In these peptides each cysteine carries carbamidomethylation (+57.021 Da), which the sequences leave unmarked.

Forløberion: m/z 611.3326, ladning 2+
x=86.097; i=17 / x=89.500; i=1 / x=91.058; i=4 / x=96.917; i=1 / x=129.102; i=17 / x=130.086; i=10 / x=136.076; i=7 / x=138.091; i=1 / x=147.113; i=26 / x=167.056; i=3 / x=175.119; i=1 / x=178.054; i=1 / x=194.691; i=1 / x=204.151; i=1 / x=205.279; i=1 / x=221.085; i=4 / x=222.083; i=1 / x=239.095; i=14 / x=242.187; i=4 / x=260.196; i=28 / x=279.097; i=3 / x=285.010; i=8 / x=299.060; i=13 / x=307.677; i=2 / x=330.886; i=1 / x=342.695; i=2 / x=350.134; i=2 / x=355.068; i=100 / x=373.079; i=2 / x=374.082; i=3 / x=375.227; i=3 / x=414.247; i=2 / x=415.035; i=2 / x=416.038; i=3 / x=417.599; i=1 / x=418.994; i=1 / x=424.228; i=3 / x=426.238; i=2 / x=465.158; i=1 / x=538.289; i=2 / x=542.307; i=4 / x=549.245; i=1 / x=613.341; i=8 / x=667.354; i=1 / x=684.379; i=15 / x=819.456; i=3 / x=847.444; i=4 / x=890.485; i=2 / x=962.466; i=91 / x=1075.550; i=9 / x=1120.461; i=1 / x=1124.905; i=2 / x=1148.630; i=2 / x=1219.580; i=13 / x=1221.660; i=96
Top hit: RASVQAAYDIK
How sure: almost certain, 99%
Elemental formula: C53H88N16O17
Precursor mass error: -0.6 ppm
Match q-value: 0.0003
Source protein: Peptidase M1 membrane alanine aminopeptidase domain-containing protein (SAMN05444388_102437, A0A1M5J9L9)
Neutral mass: 1220.651 Da
Peaks accounted for:
mz,ion
147.113,y1 +K
260.196,y2 +I
375.227,y3 +D
538.289,y4 +Y
414.247,b4
542.307,b5 +Q
613.341,b6 +A
684.379,b7 +A
342.695,b7 2+
847.444,b8 +Y
424.228,b8 2+
962.466,b9 +D
1075.550,b10 +I
129.102,y1-H2O
130.086,y1-NH3
242.187,y2-H2O
667.354,b7-NH3
1221.660,precursor
279.097,internal-YD
350.134,internal-AYD
86.097,Imm-L/I
136.076,Imm-Y

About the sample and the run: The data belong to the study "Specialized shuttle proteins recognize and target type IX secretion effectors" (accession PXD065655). organism=Flavobacterium johnsoniae. Protein cleavage by trypsin. Instrument: Q Exactive Plus. Peaks come from MaxQuant's processed lists, in which most multiply charged fragments are given as 1+.